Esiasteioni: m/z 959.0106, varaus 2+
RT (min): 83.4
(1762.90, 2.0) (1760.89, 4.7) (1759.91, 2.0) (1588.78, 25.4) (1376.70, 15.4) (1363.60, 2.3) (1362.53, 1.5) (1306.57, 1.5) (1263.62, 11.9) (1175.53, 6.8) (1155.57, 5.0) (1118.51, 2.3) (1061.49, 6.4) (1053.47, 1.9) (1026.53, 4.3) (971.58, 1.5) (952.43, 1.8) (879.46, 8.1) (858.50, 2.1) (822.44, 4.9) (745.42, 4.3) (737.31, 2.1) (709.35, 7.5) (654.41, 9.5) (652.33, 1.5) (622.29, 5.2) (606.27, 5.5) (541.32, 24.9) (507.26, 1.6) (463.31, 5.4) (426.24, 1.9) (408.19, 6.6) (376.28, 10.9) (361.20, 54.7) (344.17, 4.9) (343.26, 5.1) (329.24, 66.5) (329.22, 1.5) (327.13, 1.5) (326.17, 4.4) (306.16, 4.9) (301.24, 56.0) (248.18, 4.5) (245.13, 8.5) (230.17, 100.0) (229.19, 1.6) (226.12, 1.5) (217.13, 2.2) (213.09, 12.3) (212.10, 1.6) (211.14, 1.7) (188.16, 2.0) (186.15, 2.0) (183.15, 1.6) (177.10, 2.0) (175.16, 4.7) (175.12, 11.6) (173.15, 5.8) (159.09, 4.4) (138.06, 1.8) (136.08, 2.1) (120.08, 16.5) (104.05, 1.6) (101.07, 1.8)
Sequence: (+229.16)-VPDLPITNFSQDWR
Conf.: 99%
Formula: C85[13C]4H134N21[15N]O25
Matched intensity: 73%
Bonds covered: 7 of 13
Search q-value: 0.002
Source protein: Filamin B (FLNB, A0A669C9V6)
Protein's organism: Oreochromis niloticus
Observed mass: 1916.007 Da
Annotated peaks: y1+ at 175.12; y2+ at 361.20; y7+ at 952.43; y8+ at 1053.47; y10+ at 1263.62; y11+ at 1376.70; y13+ at 1588.78; b1+ at 329.24; b3+ at 541.32; b4+ at 654.41; y2-NH3+ at 344.17; a1+ at 301.24; internal LP-CO at 183.15; internal LP at 211.14; internal PD at 213.09; internal PDL at 326.17; internal PITN at 426.24; Q immonium at 101.07; F immonium at 120.08; W immonium at 159.09; whole tag at 230.17

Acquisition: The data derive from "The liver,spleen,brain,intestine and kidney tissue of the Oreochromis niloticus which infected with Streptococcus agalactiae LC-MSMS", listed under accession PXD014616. Source species: Oreochromis niloticus niloticus. Conditions of this sample: fraction: 5. Digestion of the proteins employed trypsin. MS instrument: Q Exactive | fragmentation: HCD.